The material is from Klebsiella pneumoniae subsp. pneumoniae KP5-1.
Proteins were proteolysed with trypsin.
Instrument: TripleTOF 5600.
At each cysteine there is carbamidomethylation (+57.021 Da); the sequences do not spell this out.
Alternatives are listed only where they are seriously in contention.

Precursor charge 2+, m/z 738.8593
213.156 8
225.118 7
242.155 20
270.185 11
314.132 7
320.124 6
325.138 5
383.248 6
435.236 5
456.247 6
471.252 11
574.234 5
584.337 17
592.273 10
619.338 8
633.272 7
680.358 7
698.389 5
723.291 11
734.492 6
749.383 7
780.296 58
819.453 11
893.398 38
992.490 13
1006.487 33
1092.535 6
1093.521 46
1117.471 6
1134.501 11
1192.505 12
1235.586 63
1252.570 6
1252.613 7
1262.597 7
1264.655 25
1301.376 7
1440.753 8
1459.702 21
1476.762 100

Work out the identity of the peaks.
{"y7": 723.291, "y8 +G": 780.296, "y9 +I": 893.398, "y10 +L": 1006.487, "y12 +TQ": 1235.586, "b2 +IQ": 242.155, "b4 +TQ": 471.252, "b5 +L": 584.337, "y6-H2O": 574.234, "b2-NH3": 225.118}

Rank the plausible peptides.
IQTQLIGMDEGSGK
Posterior probability: 0.90

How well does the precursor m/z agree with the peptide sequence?
From the calculated m/z, 738.8718, an error of -16.9 ppm follows.